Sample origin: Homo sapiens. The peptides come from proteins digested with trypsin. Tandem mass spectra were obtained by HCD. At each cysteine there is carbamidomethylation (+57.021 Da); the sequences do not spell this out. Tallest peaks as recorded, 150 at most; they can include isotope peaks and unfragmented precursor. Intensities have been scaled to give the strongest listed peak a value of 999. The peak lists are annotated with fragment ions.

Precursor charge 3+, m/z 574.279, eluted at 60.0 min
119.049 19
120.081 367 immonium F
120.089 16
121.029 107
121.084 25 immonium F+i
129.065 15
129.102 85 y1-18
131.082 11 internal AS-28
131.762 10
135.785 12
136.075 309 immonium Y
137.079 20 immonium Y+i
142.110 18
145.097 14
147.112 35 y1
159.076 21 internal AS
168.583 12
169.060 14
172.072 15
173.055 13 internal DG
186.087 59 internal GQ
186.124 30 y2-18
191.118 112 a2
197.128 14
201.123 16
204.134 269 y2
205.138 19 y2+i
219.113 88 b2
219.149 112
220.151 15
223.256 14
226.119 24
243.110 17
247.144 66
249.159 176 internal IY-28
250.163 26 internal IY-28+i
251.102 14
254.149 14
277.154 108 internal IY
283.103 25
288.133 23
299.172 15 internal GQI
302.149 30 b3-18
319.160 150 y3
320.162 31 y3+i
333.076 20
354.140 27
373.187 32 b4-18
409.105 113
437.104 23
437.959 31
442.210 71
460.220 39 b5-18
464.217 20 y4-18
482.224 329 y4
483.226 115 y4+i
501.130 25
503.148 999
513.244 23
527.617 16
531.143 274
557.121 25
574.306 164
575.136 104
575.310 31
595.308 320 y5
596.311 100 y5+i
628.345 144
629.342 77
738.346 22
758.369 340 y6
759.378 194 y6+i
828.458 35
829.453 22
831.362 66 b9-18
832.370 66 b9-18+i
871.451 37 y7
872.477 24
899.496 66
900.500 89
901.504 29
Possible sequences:
- FATASADGQIYIYDGK isolated at M+1	90%
Mods: none | Formula: C78H114N18O26 | Theoretical neutral mass: 1718.8152 Da | Backbone bonds with an ion: 8 of 15 | Protein's organism: Homo sapiens | Observed mass: 1719.815 Da (M+1 peak)